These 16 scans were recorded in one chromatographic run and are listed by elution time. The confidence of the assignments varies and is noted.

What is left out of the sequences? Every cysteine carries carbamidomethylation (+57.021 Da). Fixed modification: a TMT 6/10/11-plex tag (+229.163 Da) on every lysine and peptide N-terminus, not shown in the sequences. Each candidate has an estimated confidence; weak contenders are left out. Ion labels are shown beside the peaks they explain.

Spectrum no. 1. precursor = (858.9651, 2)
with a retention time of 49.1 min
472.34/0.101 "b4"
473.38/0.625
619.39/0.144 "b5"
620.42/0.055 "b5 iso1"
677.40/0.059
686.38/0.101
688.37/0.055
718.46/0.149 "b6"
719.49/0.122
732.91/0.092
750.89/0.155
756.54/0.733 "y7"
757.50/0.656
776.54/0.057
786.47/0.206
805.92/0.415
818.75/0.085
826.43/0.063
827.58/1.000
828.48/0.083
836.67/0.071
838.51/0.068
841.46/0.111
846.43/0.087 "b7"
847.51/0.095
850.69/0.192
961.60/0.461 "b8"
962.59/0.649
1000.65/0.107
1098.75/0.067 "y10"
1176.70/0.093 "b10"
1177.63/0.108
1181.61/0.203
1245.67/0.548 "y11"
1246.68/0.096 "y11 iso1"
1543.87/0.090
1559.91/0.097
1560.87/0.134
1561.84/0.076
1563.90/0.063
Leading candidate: GGGAFVQN[Deamidated]SQPVAVR
Conf.: 65%

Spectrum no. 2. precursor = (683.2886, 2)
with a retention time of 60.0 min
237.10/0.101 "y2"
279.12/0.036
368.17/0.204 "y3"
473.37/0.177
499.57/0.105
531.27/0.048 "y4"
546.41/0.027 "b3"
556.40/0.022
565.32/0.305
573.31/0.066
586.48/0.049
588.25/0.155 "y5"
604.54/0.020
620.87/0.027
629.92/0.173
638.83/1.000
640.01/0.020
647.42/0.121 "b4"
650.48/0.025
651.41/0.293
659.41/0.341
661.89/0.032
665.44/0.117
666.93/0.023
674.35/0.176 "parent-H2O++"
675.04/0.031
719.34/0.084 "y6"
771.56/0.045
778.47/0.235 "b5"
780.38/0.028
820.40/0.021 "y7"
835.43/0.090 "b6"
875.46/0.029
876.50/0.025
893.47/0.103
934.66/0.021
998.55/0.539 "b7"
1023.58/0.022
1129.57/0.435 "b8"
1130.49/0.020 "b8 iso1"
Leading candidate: DNSTMGYMM[Oxidation]A
Conf.: 98%
Calculated monoisotopic mass: 1364.5613 Da | Precursor mass error: +0.9 ppm

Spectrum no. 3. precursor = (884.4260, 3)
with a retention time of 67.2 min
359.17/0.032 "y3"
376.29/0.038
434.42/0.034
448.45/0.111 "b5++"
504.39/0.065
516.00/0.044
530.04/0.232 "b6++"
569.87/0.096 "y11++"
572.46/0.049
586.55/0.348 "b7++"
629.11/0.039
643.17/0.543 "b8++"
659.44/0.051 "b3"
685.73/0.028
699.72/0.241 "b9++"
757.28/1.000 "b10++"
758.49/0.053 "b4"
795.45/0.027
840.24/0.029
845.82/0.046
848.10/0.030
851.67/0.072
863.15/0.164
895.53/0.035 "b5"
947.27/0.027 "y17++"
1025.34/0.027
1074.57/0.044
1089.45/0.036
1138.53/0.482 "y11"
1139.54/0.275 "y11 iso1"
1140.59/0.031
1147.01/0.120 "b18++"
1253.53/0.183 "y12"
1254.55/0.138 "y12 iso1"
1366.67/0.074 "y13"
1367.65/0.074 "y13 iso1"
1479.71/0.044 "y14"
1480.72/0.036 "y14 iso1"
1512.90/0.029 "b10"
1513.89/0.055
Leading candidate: YHEVHYILLDPSCSGSGM[Oxidation]PSR with an M+1 precursor
Conf.: 90%
Calculated monoisotopic mass: 2649.2518 Da

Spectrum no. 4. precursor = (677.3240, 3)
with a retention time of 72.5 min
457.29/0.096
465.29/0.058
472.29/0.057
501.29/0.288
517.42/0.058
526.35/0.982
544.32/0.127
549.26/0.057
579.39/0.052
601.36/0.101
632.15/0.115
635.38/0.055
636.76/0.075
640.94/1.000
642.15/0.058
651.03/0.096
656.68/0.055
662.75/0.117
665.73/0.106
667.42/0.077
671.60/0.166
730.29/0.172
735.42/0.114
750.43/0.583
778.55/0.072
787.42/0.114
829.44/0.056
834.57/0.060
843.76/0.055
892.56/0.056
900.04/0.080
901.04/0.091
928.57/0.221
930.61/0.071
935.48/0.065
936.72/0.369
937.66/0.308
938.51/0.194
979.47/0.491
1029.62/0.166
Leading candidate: no peptide assigned

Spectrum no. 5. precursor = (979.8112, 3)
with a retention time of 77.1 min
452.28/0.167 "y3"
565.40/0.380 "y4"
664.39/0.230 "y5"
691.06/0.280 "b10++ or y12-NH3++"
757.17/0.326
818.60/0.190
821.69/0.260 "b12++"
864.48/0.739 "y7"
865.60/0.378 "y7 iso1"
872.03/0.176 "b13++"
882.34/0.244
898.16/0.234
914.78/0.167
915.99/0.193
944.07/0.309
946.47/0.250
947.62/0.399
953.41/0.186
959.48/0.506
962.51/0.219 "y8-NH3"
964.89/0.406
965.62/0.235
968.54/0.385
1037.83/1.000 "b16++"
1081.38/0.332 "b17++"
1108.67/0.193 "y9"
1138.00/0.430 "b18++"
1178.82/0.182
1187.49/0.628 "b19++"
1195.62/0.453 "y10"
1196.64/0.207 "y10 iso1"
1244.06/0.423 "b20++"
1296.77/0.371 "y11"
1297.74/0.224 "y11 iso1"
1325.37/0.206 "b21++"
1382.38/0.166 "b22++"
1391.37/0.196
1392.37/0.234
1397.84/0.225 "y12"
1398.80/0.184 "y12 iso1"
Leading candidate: ERPTPS[Formyl]LNNNCTTSEDSLVLYNR
Conf.: 50%
Runners-up: ERPT[Formyl]PSLNNNCTTSEDSLVLYNR - 30%; ERPTPSLNNNCT[Formyl]TSEDSLVLYNR - 5%
Same sequence; the site is what is uncertain.

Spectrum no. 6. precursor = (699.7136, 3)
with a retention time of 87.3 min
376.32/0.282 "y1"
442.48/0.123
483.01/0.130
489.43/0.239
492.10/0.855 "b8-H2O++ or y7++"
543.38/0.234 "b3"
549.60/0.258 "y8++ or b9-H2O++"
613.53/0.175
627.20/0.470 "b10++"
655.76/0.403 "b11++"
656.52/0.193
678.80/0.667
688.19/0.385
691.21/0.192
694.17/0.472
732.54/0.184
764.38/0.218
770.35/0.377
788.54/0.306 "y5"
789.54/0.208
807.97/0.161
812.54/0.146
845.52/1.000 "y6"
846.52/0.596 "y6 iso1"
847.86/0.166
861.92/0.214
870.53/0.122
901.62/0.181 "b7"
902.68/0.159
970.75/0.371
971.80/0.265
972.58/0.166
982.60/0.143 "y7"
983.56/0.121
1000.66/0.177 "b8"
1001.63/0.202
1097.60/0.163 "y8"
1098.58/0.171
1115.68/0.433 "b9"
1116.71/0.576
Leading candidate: EALLSSAVDHGSD[Dehydrated]EVK
Conf.: 50%
Runners-up: EALLSSAVDHGS[Dehydrated]DEVK - 25%; EALLSSAVDHGSDE[Dehydrated]VK - 15%
Same sequence; the site is what is uncertain.

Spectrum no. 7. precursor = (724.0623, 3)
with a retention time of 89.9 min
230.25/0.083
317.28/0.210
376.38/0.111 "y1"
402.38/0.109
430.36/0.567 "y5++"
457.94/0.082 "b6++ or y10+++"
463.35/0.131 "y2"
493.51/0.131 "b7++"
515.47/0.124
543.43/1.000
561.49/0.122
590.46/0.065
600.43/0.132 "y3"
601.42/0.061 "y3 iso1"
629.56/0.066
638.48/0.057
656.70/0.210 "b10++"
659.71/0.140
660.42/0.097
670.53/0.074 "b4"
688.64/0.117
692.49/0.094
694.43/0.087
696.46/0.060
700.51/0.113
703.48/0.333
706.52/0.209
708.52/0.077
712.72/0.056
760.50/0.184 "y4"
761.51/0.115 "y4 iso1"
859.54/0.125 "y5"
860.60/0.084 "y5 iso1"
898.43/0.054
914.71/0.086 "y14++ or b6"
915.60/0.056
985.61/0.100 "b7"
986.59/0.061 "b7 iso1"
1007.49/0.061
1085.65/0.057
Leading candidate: LQAQQ[Deamidated]DAVNIVCHSK
Conf.: 50%
Runners-up: LQ[Deamidated]AQQDAVNIVCHSK - 30%; LQAQ[Deamidated]QDAVNIVCHSK - 10%
Same sequence; the site is what is uncertain.

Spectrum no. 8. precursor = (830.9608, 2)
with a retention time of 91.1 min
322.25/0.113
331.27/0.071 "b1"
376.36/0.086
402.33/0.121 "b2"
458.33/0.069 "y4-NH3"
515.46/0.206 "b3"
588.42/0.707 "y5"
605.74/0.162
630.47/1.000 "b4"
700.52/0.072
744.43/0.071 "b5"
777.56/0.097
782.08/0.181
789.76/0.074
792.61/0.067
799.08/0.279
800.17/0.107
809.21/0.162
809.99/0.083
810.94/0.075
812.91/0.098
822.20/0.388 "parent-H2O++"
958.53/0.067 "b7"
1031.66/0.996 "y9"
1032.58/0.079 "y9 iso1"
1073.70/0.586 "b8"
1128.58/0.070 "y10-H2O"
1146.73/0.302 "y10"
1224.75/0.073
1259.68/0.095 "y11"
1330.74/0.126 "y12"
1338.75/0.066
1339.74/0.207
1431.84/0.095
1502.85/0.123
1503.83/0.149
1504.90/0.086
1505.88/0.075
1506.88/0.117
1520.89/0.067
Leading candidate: TALN[Deamidated]NTLDLSNVR
Conf.: 98%
Calculated monoisotopic mass: 1659.8995 Da | Precursor mass error: +4.6 ppm

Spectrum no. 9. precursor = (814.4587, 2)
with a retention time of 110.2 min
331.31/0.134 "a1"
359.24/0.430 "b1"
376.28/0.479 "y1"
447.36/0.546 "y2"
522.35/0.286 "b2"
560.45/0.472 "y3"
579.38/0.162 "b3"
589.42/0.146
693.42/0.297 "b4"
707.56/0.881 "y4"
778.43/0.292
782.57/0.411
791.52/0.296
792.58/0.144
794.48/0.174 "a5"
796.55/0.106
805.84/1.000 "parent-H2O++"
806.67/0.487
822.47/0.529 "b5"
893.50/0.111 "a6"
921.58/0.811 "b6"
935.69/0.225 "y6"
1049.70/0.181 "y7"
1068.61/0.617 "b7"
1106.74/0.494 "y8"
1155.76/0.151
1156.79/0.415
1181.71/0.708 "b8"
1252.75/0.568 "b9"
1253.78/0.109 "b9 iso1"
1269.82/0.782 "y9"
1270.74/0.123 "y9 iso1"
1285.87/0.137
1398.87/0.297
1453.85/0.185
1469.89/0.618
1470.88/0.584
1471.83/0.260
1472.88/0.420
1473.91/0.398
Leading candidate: Q[Deamidated]YGNEVFLAK
Conf.: 99%
Calculated monoisotopic mass: 1626.9023 Da | Precursor mass error: +0.3 ppm

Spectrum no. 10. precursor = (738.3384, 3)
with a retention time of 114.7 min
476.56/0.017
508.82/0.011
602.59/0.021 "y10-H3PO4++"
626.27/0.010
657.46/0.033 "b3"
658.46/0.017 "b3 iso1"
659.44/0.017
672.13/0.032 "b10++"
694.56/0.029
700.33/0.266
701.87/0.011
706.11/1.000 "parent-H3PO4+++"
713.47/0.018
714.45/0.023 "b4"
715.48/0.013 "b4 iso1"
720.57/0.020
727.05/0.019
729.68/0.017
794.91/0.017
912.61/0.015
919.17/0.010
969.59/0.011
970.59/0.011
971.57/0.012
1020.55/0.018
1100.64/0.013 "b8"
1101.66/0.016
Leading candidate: QWIGPTGMNQNMS[Phospho]FHR
Conf.: 95%
Calculated monoisotopic mass: 2211.9910 Da | Precursor mass error: +1.1 ppm

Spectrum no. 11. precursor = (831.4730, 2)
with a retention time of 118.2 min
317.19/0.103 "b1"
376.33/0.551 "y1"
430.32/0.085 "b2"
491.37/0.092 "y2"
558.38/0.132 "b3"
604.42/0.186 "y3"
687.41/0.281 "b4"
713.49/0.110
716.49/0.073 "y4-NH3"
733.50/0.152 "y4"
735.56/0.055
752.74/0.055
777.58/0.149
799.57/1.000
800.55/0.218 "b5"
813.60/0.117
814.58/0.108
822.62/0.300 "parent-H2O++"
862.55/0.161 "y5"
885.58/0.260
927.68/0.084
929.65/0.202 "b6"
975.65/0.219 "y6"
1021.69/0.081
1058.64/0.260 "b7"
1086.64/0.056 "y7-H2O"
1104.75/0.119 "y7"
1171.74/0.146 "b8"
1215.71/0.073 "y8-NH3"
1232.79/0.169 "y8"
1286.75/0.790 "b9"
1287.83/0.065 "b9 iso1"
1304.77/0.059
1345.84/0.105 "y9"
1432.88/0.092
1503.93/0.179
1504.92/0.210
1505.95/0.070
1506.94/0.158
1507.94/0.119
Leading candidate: SIQEIQ[Deamidated]ELDK
Conf.: 99%
Calculated monoisotopic mass: 1660.9289 Da | Precursor mass error: +1.5 ppm

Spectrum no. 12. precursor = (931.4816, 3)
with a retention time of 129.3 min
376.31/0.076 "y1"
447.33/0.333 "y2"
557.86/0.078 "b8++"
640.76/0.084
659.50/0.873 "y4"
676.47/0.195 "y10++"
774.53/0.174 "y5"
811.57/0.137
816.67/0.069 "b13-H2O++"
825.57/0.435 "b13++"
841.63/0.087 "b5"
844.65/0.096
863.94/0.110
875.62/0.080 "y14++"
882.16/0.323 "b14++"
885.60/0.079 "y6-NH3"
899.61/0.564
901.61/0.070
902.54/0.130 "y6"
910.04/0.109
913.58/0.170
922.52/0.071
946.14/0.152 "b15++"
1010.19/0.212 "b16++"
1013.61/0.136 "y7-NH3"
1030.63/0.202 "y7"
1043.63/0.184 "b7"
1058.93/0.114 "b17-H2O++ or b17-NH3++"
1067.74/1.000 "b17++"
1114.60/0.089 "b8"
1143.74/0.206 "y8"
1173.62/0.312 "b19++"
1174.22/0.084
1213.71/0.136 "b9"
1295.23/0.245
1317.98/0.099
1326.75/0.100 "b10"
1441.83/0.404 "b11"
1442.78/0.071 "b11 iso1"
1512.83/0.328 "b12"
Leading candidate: ICD[Dehydrated]QISDAVLDAHLQQDPDAK
Conf.: 70%
Runners-up: ICDQIS[Dehydrated]DAVLDAHLQQDPDAK - 10%; ICDQISD[Dehydrated]AVLDAHLQQDPDAK - 5%
Same sequence; the site is what is uncertain.

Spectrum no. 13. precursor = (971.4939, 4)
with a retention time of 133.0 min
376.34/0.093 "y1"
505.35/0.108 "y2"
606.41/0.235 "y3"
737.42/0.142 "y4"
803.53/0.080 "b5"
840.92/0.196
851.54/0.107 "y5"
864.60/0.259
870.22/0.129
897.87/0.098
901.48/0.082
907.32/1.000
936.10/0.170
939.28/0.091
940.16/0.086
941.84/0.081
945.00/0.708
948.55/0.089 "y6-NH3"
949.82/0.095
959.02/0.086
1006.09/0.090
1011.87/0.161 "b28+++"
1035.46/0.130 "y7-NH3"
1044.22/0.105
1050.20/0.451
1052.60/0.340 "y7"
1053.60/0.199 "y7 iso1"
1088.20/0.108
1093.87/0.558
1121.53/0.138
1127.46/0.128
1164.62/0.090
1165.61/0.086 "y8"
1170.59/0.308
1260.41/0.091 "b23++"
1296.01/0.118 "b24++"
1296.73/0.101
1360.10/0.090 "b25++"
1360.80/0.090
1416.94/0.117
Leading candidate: TACIQSENN[Deamidated]GAALLSAHVGHSVAAQISNNMTEK
Conf.: 55%
Runners-up: TACIQSEN[Deamidated]NGAALLSAHVGHSVAAQISNNMTEK - 10%
Same sequence; the site is what is uncertain.

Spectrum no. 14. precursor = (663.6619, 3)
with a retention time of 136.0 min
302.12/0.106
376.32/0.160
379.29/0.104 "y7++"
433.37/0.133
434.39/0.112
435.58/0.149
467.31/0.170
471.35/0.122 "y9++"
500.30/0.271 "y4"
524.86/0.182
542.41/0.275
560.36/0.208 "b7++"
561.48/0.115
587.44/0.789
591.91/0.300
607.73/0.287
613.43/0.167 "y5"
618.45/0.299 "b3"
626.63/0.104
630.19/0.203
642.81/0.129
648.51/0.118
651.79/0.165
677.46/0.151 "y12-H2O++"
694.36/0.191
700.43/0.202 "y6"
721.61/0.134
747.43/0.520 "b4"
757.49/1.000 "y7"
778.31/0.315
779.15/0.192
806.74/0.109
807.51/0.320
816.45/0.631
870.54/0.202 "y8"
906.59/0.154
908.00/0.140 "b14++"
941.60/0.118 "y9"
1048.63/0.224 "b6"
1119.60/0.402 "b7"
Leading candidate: ICDQ[Deamidated]WDALGSLTHSR
Conf.: 98%
Calculated monoisotopic mass: 1987.9625 Da | Precursor mass error: +0.7 ppm

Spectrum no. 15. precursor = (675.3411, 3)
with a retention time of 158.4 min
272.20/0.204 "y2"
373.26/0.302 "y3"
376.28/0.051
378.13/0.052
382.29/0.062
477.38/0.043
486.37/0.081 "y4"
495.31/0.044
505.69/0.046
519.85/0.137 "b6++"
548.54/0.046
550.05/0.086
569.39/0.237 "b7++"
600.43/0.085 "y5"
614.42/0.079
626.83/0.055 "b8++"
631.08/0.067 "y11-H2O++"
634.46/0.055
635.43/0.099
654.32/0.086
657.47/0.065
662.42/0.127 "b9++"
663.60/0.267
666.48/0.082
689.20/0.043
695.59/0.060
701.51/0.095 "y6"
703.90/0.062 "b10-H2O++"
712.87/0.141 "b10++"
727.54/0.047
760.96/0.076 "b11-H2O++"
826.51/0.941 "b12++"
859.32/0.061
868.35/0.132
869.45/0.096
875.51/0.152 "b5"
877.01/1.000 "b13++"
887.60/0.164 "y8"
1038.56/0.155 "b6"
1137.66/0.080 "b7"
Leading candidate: CLWGEYVDATNLTPR
Conf.: 99%
Calculated monoisotopic mass: 2023.0036 Da | Precursor mass error: -1.1 ppm

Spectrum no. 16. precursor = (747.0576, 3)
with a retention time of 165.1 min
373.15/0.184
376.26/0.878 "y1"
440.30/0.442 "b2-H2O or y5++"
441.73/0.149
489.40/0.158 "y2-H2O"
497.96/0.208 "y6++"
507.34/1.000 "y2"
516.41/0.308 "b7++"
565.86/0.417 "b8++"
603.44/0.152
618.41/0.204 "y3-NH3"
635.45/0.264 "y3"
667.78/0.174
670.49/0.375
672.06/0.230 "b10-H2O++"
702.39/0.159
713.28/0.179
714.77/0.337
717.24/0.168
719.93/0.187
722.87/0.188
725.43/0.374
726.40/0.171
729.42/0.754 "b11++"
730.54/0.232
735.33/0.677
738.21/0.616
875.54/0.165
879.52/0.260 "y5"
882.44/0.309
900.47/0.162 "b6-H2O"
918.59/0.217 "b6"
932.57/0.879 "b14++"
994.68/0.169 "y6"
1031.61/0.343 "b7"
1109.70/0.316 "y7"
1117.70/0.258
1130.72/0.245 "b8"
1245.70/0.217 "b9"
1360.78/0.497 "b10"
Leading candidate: VQ[Deamidated]EETTLVDDPFQMK
Conf.: 90%
Calculated monoisotopic mass: 2238.1495 Da | Precursor mass error: +0.6 ppm

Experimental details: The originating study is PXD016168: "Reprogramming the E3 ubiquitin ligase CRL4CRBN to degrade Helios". Source organism: Homo sapiens. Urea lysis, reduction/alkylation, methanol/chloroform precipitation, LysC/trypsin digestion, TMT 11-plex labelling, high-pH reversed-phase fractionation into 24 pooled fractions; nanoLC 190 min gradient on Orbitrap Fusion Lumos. Protease: trypsin. MS2 spectra: CID, acquired on Orbitrap Fusion Lumos. Fragment masses are of low resolution, good to about 0.5 m/z.